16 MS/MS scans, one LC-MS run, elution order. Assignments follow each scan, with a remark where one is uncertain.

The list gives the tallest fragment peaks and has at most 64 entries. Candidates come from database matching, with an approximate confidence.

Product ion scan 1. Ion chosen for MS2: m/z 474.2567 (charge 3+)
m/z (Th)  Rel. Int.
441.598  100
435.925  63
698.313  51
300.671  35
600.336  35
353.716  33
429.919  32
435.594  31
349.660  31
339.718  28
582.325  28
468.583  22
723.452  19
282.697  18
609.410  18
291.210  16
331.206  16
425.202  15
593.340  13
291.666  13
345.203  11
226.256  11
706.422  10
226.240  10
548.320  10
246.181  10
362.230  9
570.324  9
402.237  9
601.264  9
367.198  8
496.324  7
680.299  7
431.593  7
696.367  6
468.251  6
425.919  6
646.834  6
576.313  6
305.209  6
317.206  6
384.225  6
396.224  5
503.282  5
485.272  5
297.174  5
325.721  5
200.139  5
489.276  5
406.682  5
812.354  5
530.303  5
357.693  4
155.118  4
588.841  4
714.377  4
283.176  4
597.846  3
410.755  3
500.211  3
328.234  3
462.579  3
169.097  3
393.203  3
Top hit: KAKPALNPTSS(ph)VK
Estimated probability: 70%
Other candidates: KAKPALNPTS(ph)SVK 30%
Peak assignments under the best match:
246.181 → y2
500.211 → y4
601.264 → y5
698.313 → y6
349.660 → y6++
812.354 → y7
406.682 → y7++
646.834 → y12++
200.139 → b2
328.234 → b3
496.324 → b5
609.410 → b6
305.209 → b6++
723.452 → b7
362.230 → b7++
410.755 → b8++
402.237 → y4-H3PO4
503.282 → y5-H3PO4
600.336 → y6-H3PO4
680.299 → y6-H2O
300.671 → y6-H3PO4++
714.377 → y7-H3PO4
357.693 → y7-H3PO4++
597.846 → y12-H3PO4++
706.422 → b7-NH3
353.716 → b7-NH3++
588.841 → b12-H3PO4++
441.598 → prec-H3PO4+++
468.251 → prec-H2O+++
468.583 → prec-NH3+++
169.097 → int PA
396.224 → int PALN

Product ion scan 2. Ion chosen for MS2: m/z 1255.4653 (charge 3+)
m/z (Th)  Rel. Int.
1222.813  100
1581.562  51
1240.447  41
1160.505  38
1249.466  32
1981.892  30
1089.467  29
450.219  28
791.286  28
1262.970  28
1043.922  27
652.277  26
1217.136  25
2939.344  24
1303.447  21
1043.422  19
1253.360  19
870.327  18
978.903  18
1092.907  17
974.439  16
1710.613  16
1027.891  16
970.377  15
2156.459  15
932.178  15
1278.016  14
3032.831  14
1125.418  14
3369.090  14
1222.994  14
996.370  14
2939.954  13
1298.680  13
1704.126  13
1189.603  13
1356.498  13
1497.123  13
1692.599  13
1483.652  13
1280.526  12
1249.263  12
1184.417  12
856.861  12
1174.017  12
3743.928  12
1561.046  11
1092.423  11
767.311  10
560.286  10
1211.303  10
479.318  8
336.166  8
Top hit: KNEEEESKDAPAES(ph)DAEDEPEDDEGGDDSDSESK
Estimated probability: 90%
Modifications: phosphorylation on S14 | Error: +2.1 ppm | Share of listed intensity explained: 60% | Stretches of unproven order: K1-K8, P11-D15, A16-E17, P20-D22, G25-D27, S29-D30, S31-K34
Peak assignments:
450.219 → y4
652.277 → y6
767.311 → y7
996.370 → y10
1125.418 → y11
1240.447 → y12
1581.562 → y15
791.286 → y15++
1710.613 → y16
974.439 → b8
1089.467 → b9
1160.505 → b10
870.327 → b15++
970.377 → b17++
1027.891 → b18++
1092.423 → b19++
1262.970 → b22++
1692.599 → y16-H2O
856.861 → b16-H3PO4++
978.903 → b18-H3PO4++
1043.422 → b19-H3PO4++
1222.813 → prec-H3PO4+++
1249.466 → prec-H2O+++
1043.922 → b19-H3PO4++ isotope

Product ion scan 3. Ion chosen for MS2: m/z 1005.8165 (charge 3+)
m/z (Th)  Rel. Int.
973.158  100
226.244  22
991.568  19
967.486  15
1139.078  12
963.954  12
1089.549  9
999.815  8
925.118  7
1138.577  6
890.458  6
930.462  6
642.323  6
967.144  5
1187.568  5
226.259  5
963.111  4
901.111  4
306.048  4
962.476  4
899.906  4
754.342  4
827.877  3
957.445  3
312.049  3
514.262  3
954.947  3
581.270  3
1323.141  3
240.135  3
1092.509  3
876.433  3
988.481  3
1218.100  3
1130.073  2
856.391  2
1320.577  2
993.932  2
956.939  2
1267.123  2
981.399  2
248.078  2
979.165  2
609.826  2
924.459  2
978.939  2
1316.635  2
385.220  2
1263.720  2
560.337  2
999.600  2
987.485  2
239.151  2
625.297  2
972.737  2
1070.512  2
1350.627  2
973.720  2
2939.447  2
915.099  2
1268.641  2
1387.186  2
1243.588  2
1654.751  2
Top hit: KQQEQPHTDQESAFGSKPSPARPVS(ph)AK
Estimated probability: 85%
Modifications: phosphorylation on S25 | Error: +1.0 ppm | Share of listed intensity explained: 63% | Stretches of unproven order: K1-Q3, P6-H7, T8-D9, Q10-A13, P18-R22, P23-K27
Peak assignments:
581.270 → y5
1089.549 → y10
962.476 → y18++
1070.512 → y20++
1187.568 → y22++
385.220 → b3
514.262 → b4
642.323 → b5
876.433 → b7
1092.509 → b9
754.342 → b13++
1654.751 → b14
827.877 → b14++
856.391 → b15++
899.906 → b16++
963.954 → b17++
1218.100 → b22++
991.568 → y10-H3PO4
560.337 → y11-H3PO4++
1263.720 → y13-H3PO4
1138.577 → y22-H3PO4++
1267.123 → y24-H3PO4++
239.151 → b2-H2O
240.135 → b2-NH3
625.297 → b5-NH3
954.947 → b17-H2O++
973.158 → prec-H3PO4+++
999.815 → prec-H2O+++
1139.078 → y22-H3PO4++ isotope

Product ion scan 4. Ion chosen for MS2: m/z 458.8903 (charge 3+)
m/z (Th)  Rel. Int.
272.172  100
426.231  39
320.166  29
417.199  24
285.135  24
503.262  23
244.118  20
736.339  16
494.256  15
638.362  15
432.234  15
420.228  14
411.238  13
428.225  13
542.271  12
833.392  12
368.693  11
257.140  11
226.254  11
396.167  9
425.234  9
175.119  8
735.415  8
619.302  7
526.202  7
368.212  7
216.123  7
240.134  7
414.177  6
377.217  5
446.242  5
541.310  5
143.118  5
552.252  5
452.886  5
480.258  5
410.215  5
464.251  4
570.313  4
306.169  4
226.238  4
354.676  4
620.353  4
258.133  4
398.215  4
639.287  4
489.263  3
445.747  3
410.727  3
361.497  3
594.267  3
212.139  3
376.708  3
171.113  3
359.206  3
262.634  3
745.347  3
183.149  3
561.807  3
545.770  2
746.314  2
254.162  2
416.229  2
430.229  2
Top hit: HFEKPPISS(ph)PR
Estimated probability: 85%
Other candidates: HFEKPPIS(ph)SPR 10%
Modifications: phosphorylation on S9 | Error: -0.2 ppm | Share of listed intensity explained: 69% | Stretches of unproven order: S8-S9
Peak assignments under the best match:
175.119 → y1
272.172 → y2
526.202 → y4
639.287 → y5
736.339 → y6
833.392 → y7
417.199 → y7++
545.770 → y9++
619.302 → y10++
285.135 → b2
414.177 → b3
542.271 → b4
320.166 → b5++
368.693 → b6++
425.234 → b7++
552.252 → b9++
254.162 → y2-H2O
428.225 → y4-H3PO4
541.310 → y5-H3PO4
638.362 → y6-H3PO4
735.415 → y7-H3PO4
368.212 → y7-H3PO4++
570.313 → y10-H3PO4++
396.167 → b3-H2O
262.634 → b4-H2O++
416.229 → b7-H2O++
503.262 → b9-H3PO4++
257.140 → a2
426.231 → prec-H3PO4+++
452.886 → prec-H2O+++

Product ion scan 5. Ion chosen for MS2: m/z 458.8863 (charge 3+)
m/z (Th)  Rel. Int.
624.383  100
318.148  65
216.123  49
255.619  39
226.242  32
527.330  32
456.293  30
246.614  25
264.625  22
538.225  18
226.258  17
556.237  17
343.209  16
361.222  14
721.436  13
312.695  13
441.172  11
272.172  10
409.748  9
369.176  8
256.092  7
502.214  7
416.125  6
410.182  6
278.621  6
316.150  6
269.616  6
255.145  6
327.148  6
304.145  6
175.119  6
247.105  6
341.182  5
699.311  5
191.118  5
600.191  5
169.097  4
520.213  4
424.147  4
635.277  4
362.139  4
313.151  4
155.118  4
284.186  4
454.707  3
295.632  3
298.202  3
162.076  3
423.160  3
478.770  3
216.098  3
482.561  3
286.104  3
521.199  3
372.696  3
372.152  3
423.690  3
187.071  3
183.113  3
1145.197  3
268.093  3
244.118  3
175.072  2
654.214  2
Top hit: QSSSS(ph)PPPALAPR
Estimated probability: 65%
Other candidates: QSSS(ph)SPPPALAPR 30%
Peak assignments under the best match:
175.119 → y1
272.172 → y2
343.209 → y3
456.293 → y4
527.330 → y5
624.383 → y6
312.695 → y6++
721.436 → y7
361.222 → y7++
409.748 → y8++
216.098 → b2
654.214 → b6
255.145 → y2-NH3
286.104 → b3-NH3
372.152 → b4-H2O
556.237 → b6-H3PO4

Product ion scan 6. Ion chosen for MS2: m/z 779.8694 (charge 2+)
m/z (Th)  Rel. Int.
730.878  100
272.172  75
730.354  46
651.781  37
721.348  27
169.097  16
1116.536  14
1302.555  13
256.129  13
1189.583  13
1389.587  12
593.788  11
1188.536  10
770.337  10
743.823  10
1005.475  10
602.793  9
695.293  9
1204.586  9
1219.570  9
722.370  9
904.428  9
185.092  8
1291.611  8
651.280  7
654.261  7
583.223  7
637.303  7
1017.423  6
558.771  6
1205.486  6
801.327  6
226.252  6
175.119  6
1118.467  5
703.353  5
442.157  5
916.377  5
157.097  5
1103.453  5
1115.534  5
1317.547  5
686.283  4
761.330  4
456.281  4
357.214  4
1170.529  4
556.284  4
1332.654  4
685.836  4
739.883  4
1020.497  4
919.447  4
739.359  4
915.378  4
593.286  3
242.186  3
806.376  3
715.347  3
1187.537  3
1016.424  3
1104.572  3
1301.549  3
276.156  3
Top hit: KLDVTNSGAAYS(ph)PR
Estimated probability: 99%
Modifications: phosphorylation on S12 | Error: +3.5 ppm | Share of listed intensity explained: 38% | Stretches of unproven order: K1-L2, T5-S7, G8-S12
Peak assignments:
175.119 → y1
272.172 → y2
801.327 → y7
1103.453 → y10
1317.547 → y12
242.186 → b2
357.214 → b3
456.281 → b4
703.353 → y7-H3PO4
904.428 → y9-H3PO4
1005.475 → y10-H3PO4
1219.570 → y12-H3PO4
1332.654 → y13-H3PO4
1189.583 → b12-H3PO4
730.878 → prec-H3PO4++

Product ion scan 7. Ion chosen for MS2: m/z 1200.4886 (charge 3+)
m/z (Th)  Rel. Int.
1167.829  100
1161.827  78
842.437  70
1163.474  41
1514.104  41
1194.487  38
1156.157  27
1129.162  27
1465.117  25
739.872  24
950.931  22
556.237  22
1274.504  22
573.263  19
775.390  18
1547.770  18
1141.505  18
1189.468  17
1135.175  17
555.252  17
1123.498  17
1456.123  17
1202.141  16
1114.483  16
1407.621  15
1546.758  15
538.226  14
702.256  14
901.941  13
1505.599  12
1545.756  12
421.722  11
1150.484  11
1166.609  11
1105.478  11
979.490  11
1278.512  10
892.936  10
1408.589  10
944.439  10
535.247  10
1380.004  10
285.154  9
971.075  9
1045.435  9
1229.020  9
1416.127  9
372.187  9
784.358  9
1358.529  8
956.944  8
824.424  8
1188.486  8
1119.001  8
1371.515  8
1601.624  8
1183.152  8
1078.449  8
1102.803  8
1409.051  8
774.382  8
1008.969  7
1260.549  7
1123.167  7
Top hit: LGNSSNPNTC(cam)GGDGGGSS(ph)PSS(ph)AGANKEHPPLSASDR
Estimated probability: 40%
Other candidates: LGNSSNPNTC(cam)GGDGGGSS(ph)PS(ph)SAGANKEHPPLSASDR 40%
Peak assignments under the best match:
535.247 → y5
842.437 → y8
421.722 → y8++
979.490 → y9
739.872 → y14++
775.390 → y15++
950.931 → y18++
1163.474 → y23++
1514.104 → y30++
285.154 → b3
372.187 → b4
573.263 → b6
784.358 → b8
1045.435 → b10
1274.504 → b13
824.424 → y8-H2O
901.941 → y18-H3PO4++
1114.483 → y23-H3PO4++
1229.020 → y26-H3PO4++
1465.117 → y30-H3PO4++
1505.599 → y30-NH3++
555.252 → b6-H2O
556.237 → b6-NH3
1371.515 → b15-NH3
1601.624 → b18-H3PO4
1167.829 → prec-H3PO4+++
1194.487 → prec-H2O+++

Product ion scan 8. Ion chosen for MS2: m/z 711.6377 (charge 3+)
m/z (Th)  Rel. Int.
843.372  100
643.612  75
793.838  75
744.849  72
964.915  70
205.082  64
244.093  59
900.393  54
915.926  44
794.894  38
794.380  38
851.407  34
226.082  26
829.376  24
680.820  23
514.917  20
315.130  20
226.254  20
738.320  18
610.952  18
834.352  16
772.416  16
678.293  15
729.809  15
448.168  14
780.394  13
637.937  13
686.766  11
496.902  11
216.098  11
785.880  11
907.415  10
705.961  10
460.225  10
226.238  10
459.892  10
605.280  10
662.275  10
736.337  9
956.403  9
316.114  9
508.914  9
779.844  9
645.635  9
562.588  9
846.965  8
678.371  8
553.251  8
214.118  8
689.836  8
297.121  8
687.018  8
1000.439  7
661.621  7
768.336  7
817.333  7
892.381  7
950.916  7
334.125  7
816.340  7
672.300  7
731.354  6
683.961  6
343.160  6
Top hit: KMENLRPYSGS(ph)DQVNEAD
Estimated probability: 50%
Other candidates: KMENLRPYS(ph)GSDQVNEAD 40%
Peak assignments under the best match:
205.082 → y2
334.125 → y3
448.168 → y4
772.416 → b6
672.300 → b11++
729.809 → b12++
793.838 → b13++
843.372 → b14++
900.393 → b15++
964.915 → b16++
1000.439 → b17++
316.114 → y3-H2O
680.820 → b12-H3PO4++
744.849 → b13-H3PO4++
794.380 → b14-H3PO4++
851.407 → b15-H3PO4++
915.926 → b16-H3PO4++
956.403 → b16-NH3++
705.961 → prec-NH3+++
214.118 → int VN
216.098 → int EN-CO
226.082 → int EN-H2O
244.093 → int EN
297.121 → int NEA-H2O
315.130 → int NEA
343.160 → int DQV

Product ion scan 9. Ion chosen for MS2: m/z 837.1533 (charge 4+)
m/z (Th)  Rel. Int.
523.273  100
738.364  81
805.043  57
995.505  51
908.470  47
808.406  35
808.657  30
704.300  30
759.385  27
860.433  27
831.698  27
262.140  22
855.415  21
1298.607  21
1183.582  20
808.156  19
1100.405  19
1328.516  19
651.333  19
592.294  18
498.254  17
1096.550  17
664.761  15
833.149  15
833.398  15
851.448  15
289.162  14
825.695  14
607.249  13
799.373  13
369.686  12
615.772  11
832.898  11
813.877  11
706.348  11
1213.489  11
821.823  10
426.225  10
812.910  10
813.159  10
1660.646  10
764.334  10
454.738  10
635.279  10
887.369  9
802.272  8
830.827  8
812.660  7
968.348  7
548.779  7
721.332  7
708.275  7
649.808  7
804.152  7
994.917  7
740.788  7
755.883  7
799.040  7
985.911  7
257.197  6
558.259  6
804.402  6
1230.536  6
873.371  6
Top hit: KKPEAS(ph)LSSSSSSGNVTTPTQTASTSHLM(ox)TVK
Estimated probability: 35%
Other candidates: KKPEASLS(ph)SSSSSGNVTTPTQTASTSHLM(ox)TVK 5%
Peak assignments under the best match:
759.385 → y14++
860.433 → y16++
995.505 → y19++
257.197 → b2
721.332 → b6
635.279 → b12++
764.334 → b15++
813.877 → b16++
651.333 → y12-H2O++
704.300 → b6-NH3
812.660 → prec-H3PO4++++
832.898 → prec-NH3++++
812.910 → prec-H3PO4++++ isotope
813.159 → prec-H3PO4++++ 2nd isotope
833.149 → prec-NH3++++ isotope
833.398 → prec-NH3++++ 2nd isotope

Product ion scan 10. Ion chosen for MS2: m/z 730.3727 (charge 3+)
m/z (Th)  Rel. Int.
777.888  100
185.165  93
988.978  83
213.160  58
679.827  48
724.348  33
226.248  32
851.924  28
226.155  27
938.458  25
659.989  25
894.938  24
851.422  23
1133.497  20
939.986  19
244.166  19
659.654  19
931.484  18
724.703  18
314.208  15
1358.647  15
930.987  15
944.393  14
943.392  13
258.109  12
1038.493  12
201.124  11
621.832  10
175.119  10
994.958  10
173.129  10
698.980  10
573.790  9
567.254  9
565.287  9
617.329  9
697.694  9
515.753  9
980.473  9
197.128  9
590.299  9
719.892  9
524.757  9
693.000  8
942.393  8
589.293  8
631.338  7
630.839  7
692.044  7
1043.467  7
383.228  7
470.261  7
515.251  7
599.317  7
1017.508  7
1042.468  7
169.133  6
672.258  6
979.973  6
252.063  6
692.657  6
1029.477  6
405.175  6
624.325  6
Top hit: LVTSSFPVPKPNHLSSSS(ph)PK
Estimated probability: 50%
Other candidates: LVTSSFPVPKPNHLS(ph)SSSPK 30%; LVTSSFPVPKPNHLSS(ph)SSPK 10%; LVTSSFPVPKPNHLSSS(ph)SPK 10%
Peak assignments under the best match:
244.166 → y2
672.258 → y6
1133.497 → y10
567.254 → y10++
1358.647 → y12
679.827 → y12++
777.888 → y14++
851.422 → y15++
894.938 → y16++
938.458 → y17++
988.978 → y18++
659.654 → y18+++
213.160 → b2
314.208 → b3
226.155 → y2-H2O
630.839 → y12-H3PO4++
939.986 → y18-H3PO4++
979.973 → y18-H2O++
980.473 → y18-NH3++
383.228 → b4-H2O
470.261 → b5-H2O
617.329 → b6-H2O
185.165 → a2
724.703 → prec-NH3+++
169.133 → int PV-CO
173.129 → int VT-CO
197.128 → int PV
201.124 → int VT
631.338 → y12-H3PO4++ isotope
659.989 → y18+++ isotope
851.924 → y15++ isotope

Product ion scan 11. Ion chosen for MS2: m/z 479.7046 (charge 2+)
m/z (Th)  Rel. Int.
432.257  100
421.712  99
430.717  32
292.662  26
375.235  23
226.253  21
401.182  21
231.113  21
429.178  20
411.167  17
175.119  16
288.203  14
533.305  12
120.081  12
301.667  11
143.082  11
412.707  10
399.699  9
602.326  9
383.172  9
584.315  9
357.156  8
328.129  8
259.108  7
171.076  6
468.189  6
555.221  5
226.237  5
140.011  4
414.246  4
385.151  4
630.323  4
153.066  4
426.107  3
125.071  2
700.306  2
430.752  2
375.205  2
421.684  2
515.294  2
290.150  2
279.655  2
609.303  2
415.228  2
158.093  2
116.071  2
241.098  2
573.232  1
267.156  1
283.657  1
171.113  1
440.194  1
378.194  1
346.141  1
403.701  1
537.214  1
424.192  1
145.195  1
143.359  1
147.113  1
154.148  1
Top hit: (pyro)-QFS(ph)TGSLR
Estimated probability: 65%
Other candidates: (pyro)-QFS(ph)TGSIR 35%
Peak assignments under the best match:
175.119 → y1
288.203 → y2
375.235 → y3
432.257 → y4
533.305 → y5
267.156 → y5++
700.306 → y6
424.192 → y7++
259.108 → b2
426.107 → b3
158.093 → y1-NH3
414.246 → y4-H2O
415.228 → y4-NH3
515.294 → y5-H2O
602.326 → y6-H3PO4
301.667 → y6-H3PO4++
375.205 → y7-H3PO4++
241.098 → b2-H2O
328.129 → b3-H3PO4
429.178 → b4-H3PO4
573.232 → b6-H3PO4
231.113 → a2
430.717 → prec-H3PO4++
120.081 → imm. F

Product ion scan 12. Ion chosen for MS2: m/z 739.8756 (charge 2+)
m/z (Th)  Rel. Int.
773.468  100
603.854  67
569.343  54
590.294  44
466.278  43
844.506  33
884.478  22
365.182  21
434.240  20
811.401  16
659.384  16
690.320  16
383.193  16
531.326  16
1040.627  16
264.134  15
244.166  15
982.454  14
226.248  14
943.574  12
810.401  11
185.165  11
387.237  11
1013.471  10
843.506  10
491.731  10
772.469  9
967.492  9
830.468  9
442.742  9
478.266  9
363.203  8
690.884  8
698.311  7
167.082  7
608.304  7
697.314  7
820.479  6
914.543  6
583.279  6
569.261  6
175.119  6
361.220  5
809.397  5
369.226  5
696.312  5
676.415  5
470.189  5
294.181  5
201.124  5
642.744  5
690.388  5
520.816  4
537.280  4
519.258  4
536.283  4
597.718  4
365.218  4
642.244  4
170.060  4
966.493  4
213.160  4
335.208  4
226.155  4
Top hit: SSS(ph)PPVAPPLPPPR
Estimated probability: 90%
Modifications: phosphorylation on S3 | Error: +2.4 ppm | Share of listed intensity explained: 48% | Stretches of unproven order: S1-S3, P9-L10
Peak assignments:
175.119 → y1
369.226 → y3
466.278 → y4
676.415 → y6
773.468 → y7
387.237 → y7++
844.506 → y8
943.574 → y9
1040.627 → y10
520.816 → y10++
569.343 → y11++
1013.471 → b10
659.384 → y6-NH3
603.854 → y12-H3PO4++
608.304 → b7-H3PO4
690.884 → prec-H3PO4++
294.181 → int PPV
365.218 → int PPVA

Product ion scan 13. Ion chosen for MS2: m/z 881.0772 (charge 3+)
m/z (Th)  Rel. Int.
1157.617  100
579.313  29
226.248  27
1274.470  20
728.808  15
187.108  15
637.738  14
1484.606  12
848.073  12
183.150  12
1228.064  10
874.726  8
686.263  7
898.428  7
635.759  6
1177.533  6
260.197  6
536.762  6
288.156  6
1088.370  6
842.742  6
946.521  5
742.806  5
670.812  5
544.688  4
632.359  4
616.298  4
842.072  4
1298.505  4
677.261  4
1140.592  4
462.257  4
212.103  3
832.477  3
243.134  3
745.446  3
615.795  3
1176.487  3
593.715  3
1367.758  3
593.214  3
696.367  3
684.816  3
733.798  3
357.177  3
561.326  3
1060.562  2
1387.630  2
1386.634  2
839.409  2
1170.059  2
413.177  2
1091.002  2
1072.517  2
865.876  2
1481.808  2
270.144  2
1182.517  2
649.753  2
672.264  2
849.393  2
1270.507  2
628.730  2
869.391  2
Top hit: SVTSSS(ph)SSGHYNPIPNNSLAVSDIK
Estimated probability: 25%
Other candidates: SVTSSSS(ph)SGHYNPIPNNSLAVSDIK 20%; SVTSSSSS(ph)GHYNPIPNNSLAVSDIK 20%; SVTSS(ph)SSSGHYNPIPNNSLAVSDIK 15%
Peak assignments under the best match:
260.197 → y2
462.257 → y4
561.326 → y5
632.359 → y6
745.446 → y7
832.477 → y8
946.521 → y9
1060.562 → y10
1157.617 → y11
579.313 → y11++
1367.758 → y13
1481.808 → y14
1177.533 → y22++
1228.064 → y23++
187.108 → b2
288.156 → b3
1274.470 → b12
637.738 → b12++
686.263 → b13++
1484.606 → b14
742.806 → b14++
1140.592 → y11-NH3
270.144 → b3-H2O
357.177 → b4-H2O
1176.487 → b12-H3PO4
628.730 → b12-H2O++
677.261 → b13-H2O++
1386.634 → b14-H3PO4
733.798 → b14-H2O++
1182.517 → b23-H2O++
212.103 → int NP
413.177 → int PNNS
1387.630 → b14-H3PO4 isotope

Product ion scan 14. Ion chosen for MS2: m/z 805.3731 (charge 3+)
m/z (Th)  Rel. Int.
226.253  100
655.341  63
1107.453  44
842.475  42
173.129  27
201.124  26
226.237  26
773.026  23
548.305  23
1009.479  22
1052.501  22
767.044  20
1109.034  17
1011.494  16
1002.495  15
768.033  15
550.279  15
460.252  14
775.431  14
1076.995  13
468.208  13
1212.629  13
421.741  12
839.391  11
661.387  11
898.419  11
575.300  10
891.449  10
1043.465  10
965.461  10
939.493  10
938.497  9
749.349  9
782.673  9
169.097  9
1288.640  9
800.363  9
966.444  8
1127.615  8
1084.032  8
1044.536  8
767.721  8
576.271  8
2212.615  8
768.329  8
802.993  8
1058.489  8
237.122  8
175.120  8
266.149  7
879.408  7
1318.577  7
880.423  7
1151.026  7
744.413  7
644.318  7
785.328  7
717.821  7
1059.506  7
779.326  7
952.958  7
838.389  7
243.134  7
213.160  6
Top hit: LSC(cam)ETGHLLSS(ph)PNYNISNSLK
Estimated probability: 75%
Other candidates: LSC(cam)ETGHLLS(ph)SPNYNISNSLK 25%
Peak assignments under the best match:
548.305 → y5
661.387 → y6
775.431 → y7
938.497 → y8
575.300 → y10++
1151.026 → y20++
201.124 → b2
785.328 → b7
898.419 → b8
1011.494 → b9
173.129 → a2
939.493 → y8 isotope

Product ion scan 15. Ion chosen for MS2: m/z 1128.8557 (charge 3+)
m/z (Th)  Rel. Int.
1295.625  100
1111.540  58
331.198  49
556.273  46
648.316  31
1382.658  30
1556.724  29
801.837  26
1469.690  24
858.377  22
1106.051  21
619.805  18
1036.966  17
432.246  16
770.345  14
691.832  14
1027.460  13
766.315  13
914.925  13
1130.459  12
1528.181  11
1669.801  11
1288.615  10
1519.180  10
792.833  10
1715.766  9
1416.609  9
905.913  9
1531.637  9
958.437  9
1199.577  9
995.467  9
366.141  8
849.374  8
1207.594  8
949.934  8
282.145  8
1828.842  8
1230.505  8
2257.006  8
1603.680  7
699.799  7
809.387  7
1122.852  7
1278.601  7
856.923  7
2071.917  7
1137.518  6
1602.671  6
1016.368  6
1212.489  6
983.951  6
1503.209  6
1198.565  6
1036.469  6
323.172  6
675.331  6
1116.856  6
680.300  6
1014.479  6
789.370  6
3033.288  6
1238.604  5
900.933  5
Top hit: SRTSSDS(ph)SQLTSVDALLSSSPSPPQNNETPSK
Estimated probability: 20%
Other candidates: SRTSS(ph)DSSQLTSVDALLSSSPSPPQNNETPSK 20%; SRTS(ph)SDSSQLTSVDALLSSSPSPPQNNETPSK 20%; SRTSSDSS(ph)QLTSVDALLSSSPSPPQNNETPSK 15%
Peak assignments under the best match:
331.198 → y3
432.246 → y4
675.331 → y6
789.370 → y7
1014.479 → y9
1111.540 → y10
556.273 → y10++
1198.565 → y11
1295.625 → y12
648.316 → y12++
1382.658 → y13
691.832 → y13++
1469.690 → y14
1556.724 → y15
1669.801 → y16
1016.368 → b9
1230.505 → b11
1416.609 → b13
1531.637 → b14
766.315 → b14++
1602.671 → b15
801.837 → b15++
1715.766 → b16
858.377 → b16++
1828.842 → b17
914.925 → b17++
958.437 → b18++
1137.518 → b22++
1278.601 → y12-NH3
770.345 → y15-NH3++
1212.489 → b11-H2O
699.799 → b13-H2O++
792.833 → b15-H2O++
809.387 → b16-H3PO4++
849.374 → b16-H2O++
905.913 → b17-H2O++
949.934 → b18-NH3++
2071.917 → b20-H2O
1036.469 → b20-H2O++
1036.966 → b20-NH3++
2257.006 → b22-NH3
1519.180 → b29-NH3++
1122.852 → prec-H2O+++
282.145 → int PSP
323.172 → int PPQ
680.300 → int PPQNNE
1199.577 → y11 isotope
1603.680 → b15 isotope

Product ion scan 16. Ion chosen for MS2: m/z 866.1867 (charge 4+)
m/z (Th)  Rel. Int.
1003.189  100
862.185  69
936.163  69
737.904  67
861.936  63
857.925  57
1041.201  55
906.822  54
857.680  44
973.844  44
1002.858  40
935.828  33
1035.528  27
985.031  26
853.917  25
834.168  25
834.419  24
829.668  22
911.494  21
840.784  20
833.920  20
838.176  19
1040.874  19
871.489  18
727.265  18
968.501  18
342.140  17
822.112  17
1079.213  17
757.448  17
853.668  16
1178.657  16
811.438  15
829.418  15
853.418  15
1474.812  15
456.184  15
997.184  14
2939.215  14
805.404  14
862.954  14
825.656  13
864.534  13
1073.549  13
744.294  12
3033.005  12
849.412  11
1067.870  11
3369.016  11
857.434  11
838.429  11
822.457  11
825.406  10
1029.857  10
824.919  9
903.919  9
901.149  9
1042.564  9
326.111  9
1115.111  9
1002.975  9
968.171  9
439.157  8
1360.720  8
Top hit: (ac)-ANNNSNSPTGPHFLFVTFPAQGHINPSLELAK
Estimated probability: 90%
Modifications: acetylation on the N-terminus | Error: +0.4 ppm | Share of listed intensity explained: 58% | Stretches of unproven order: A1-N3, P8-T9, G10-H12, F13-L14, V16-T17, P19-Q21, G22-I24, P26-K32
Peak assignments:
757.448 → y7
871.489 → y8
1178.657 → y11
1474.812 → y14
737.904 → y14++
811.438 → y15++
911.494 → y17++
985.031 → y18++
1115.111 → y20++
840.784 → y23+++
906.822 → y25+++
935.828 → y26+++
973.844 → y27+++
1002.858 → y28+++
1040.874 → y29+++
342.140 → b3
456.184 → b4
744.294 → b7
1360.720 → y13-NH3
439.157 → b4-NH3
727.265 → b7-NH3
861.936 → prec-NH3++++
862.185 → prec-NH3++++ isotope
936.163 → y26+++ isotope
1003.189 → y28+++ isotope
1041.201 → y29+++ isotope

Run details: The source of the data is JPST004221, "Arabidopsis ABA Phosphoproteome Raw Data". Sample source (organism): Arabidopsis thaliana. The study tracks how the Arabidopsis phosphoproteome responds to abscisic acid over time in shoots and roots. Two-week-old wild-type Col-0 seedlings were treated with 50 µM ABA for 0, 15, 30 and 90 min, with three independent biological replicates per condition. Experimental condition: strain: Col-0; genotype: wild type; material: shoot; treatment: abscisic acid (ABA); dose: 50 µM; time: 90 min; extract: phosphopeptide enrichment (HAMMOC). The digesting enzyme was trypsin. How were the spectra acquired? On Q Exactive, using HCD.